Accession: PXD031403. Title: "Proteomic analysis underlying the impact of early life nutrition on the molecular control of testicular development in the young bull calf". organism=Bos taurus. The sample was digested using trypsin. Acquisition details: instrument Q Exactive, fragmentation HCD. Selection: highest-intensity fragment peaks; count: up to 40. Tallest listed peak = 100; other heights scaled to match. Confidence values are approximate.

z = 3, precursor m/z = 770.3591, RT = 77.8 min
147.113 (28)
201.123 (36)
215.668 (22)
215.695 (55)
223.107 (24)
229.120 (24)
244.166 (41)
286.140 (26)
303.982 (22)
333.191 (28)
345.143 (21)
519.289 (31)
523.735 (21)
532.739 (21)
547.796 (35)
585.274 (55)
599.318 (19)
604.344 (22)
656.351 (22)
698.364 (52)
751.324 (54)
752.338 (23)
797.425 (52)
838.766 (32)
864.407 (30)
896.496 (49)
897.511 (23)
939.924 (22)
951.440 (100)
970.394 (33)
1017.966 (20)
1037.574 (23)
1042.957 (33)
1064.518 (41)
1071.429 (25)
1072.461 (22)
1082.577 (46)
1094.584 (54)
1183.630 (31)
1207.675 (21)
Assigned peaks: 147.11 (y1 +K) | 333.19 (y2 +W) | 751.32 (y6) | 864.41 (y7 +L) | 951.44 (y8 +S) | 1064.52 (y9 +L) | 532.74 (b10-H2O++)
Proposed peptides: {"QSNSK[Carboxymethyl]YAASSYLSLTDSDWK": "35%"}
Precursor neutral mass: 2308.055 Da